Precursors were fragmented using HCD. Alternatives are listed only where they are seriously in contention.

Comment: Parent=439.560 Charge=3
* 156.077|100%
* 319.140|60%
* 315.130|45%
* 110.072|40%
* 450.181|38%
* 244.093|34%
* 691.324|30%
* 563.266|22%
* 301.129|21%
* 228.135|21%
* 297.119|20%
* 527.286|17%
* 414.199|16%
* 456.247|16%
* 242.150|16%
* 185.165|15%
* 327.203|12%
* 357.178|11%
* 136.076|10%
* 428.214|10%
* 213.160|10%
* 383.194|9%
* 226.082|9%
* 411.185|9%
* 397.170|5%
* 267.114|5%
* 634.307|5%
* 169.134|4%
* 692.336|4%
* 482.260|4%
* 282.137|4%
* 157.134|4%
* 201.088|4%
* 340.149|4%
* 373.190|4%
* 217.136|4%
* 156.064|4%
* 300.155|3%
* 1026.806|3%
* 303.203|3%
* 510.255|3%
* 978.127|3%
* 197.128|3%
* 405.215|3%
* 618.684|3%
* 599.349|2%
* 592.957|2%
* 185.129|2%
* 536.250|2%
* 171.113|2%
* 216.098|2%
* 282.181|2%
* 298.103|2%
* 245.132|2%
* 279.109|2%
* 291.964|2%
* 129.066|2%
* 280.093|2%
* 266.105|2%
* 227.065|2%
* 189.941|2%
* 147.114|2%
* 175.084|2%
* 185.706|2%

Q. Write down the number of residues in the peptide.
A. The peptide has 12 residues.

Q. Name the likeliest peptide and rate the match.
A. VLNEAVGALMYH, 99%

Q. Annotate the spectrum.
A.
  110.072 imm(H)
  129.066 int(GA)
  136.076 imm(Y)
  156.077 y1
  157.134 int(AL-CO)
  171.113 int(AV)
  185.129 int(AL)
  185.165 a2
  201.088 int(EA)
  213.160 b2
  216.098 int(NE-CO)
  217.136 int(LM-CO)
  226.082 int(NE-H2O)
  228.135 int(LN)
  242.150 int(GAL)
  244.093 int(NE)
  245.132 int(LM)
  282.137 y4^2+
  297.119 int(NEA-H2O)
  300.155 int(EAV)
  301.129 y2-H2O
  315.130 int(NEA)
  319.140 y2
  327.203 b3
  357.178 int(LNE)
  373.190 int(GALM)
  414.199 int(NEAV)
  428.214 int(LNEA)
  450.181 y3
  456.247 b4
  510.255 b5-NH3
  527.286 b5
  563.266 y4
  634.307 y5
  691.324 y6